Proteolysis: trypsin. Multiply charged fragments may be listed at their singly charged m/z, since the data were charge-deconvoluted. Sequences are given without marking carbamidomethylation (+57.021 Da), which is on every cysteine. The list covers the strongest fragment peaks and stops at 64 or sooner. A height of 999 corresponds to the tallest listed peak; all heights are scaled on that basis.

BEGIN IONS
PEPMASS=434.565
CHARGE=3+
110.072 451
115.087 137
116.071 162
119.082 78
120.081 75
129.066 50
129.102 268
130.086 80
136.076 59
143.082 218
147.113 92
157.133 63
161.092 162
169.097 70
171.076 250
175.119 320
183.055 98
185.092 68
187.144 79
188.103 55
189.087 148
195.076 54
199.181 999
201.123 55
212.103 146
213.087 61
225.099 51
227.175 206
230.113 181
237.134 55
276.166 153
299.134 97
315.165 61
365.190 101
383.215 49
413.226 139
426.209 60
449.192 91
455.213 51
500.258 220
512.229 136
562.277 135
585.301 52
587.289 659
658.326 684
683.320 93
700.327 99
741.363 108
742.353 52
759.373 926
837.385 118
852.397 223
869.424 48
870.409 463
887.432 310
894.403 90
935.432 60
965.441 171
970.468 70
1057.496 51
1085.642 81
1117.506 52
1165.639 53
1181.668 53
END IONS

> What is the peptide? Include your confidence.
LLSTQTASSHTR (confidence 99%)

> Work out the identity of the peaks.
  110.07 imm H
  161.09 ST-CO internal
  171.08 ST-H2O internal
  175.12 y1
  189.09 ST internal
  199.18 a2
  201.12 LS internal
  212.10 TQ-H2O internal
  225.10 SH internal
  227.18 b2
  230.11 TQ internal
  276.17 y2
  413.23 y3
  500.26 y4
  587.29 y5
  658.33 y6
  741.36 y7-H2O
  742.35 y7-NH3
  759.37 y7
  869.42 y8-H2O
  870.41 y8-NH3
  887.43 y8
  970.47 y9-H2O
  1057.50 y10-H2O

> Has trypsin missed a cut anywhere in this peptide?
The peptide contains none.

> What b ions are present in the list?
b2.

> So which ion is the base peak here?
m/z 199.181 represents a2, namely the first 2 residues (LL), charge 1+, minus CO.

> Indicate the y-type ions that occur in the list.
y1, y2, y3, y4, y5, y6, y7 and y8.